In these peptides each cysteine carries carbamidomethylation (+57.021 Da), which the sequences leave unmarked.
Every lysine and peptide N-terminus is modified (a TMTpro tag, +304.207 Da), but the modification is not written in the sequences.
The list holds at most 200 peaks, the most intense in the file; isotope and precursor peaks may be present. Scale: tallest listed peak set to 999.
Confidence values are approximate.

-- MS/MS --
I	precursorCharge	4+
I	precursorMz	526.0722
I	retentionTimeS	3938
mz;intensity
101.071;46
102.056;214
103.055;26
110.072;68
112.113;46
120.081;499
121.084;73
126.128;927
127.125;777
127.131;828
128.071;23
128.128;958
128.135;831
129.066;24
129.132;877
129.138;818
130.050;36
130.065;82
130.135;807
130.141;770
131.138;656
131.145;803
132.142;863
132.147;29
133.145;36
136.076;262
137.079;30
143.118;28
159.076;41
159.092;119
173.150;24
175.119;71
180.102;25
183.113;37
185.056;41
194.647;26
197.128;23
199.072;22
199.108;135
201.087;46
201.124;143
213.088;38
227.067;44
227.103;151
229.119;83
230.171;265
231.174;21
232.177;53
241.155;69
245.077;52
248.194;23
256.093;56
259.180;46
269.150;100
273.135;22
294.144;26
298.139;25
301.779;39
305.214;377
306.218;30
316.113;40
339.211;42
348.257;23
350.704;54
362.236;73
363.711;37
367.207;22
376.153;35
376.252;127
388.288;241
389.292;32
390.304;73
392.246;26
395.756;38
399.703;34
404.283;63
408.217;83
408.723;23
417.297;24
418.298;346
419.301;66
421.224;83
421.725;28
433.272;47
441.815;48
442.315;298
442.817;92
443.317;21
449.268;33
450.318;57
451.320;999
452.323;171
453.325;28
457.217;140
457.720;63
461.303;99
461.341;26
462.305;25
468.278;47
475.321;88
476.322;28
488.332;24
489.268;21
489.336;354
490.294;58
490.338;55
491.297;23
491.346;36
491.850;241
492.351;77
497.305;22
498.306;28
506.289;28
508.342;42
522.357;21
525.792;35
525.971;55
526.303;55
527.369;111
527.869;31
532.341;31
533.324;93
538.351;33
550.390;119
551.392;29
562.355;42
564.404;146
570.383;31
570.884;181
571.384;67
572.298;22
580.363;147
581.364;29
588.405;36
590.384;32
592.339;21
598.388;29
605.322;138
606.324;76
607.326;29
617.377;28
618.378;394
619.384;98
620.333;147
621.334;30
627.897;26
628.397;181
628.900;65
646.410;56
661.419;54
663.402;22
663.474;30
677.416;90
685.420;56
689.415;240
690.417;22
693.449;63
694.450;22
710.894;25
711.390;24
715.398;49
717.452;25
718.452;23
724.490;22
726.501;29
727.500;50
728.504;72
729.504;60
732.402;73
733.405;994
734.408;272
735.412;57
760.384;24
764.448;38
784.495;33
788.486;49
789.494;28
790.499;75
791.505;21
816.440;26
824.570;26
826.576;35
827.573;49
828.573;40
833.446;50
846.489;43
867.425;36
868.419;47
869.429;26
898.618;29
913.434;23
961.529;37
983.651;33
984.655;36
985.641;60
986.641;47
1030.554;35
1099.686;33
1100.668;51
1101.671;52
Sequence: LAEDIDSAVKK
Reliability: confident, 99%
PTMs: only the fixed ones | Elemental formula: C75[13C]21H164N16[15N]6O28 | Precursor mass error: -0.7 ppm | Share of listed intensity explained: 64% | Bonds covered: 9 of 10 | Measured neutral mass: 2100.260 Da
Labelled peaks:
* 451.320 = y1
* 733.405 = b4
* 128.128 = reporter ion
* 126.128 = reporter ion
* 129.132 = reporter ion
* 132.142 = reporter ion
* 128.135 = reporter ion
* 127.131 = reporter ion
* 129.138 = reporter ion
* 130.135 = reporter ion
* 131.145 = reporter ion
* 127.125 = reporter ion
* 130.141 = reporter ion
* 131.138 = reporter ion
* 618.378 = b3
* 305.214 = cleaved tag
* 489.336 = b2
* 418.298 = b1
* 442.315 = y2^2
* 734.408 = b4 M+1
* 491.850 = y3^2
* 102.056 = E immonium
* 570.884 = y5^2
* 628.397 = y6^2
* 452.323 = y1 M+1
* 619.384 = b3 M+1
* 442.817 = y2^2 M+1
* 492.351 = y3^2 M+1
* 390.304 = a1
* 571.384 = y5^2 M+1
* 419.301 = b1 M+1
* 628.900 = y6^2 M+1
* 735.412 = b4 M+2
* 490.338 = b2 M+1
* 715.398 = b4-H2O
* 846.489 = b5
* 316.113 = AED internal
* 133.145 = reporter ion
* 491.346 = b2 M+2
* 590.384 = a3
* 306.218 = cleaved tag M+1
* 132.147 = reporter ion
* 453.325 = y1 M+2
* 461.341 = a2
* 443.317 = y2^2 M+2

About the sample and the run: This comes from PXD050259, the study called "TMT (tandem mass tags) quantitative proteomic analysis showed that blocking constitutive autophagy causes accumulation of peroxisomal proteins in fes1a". The analysed material came from Arabidopsis thaliana. Experimental condition: material: seedlings; medium: MS solid medium. For digestion, trypsin was used. Mass spectrometer Q Exactive HF, fragmentation HCD.